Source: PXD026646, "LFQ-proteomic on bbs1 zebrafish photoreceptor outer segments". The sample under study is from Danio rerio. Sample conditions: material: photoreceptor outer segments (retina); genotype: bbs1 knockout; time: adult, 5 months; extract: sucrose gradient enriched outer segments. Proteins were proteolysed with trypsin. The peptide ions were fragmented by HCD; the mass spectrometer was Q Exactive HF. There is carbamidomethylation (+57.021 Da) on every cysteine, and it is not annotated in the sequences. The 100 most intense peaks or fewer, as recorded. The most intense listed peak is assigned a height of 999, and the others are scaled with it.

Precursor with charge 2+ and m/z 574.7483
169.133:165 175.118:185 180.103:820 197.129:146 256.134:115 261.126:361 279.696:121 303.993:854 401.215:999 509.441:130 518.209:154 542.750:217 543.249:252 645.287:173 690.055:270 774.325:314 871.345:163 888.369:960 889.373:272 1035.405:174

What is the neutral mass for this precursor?
The calculation (m/z − 1.00728) × 2 returns 1147.482 Da.

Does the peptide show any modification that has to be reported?
Yes. On the peptide: oxidation on M2.

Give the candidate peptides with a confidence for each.
IM[Oxidation]NEEDPER
Posterior probability: 99%

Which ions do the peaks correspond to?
{"175.118": "y1+", "197.129": "b2-CH4SO+", "261.126": "b2+", "401.215": "y3+", "518.209": "y8++", "542.750": "parent-CH4SO++", "543.249": "parent-CH4SO++ M+1", "645.287": "y5+", "774.325": "y6+", "871.345": "y7-NH3+", "888.369": "y7+", "889.373": "y7+ M+1", "1035.405": "y8+"}

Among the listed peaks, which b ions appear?
b2.

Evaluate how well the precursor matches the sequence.
We calculate m/z 574.7481, so the error is +0.4 ppm.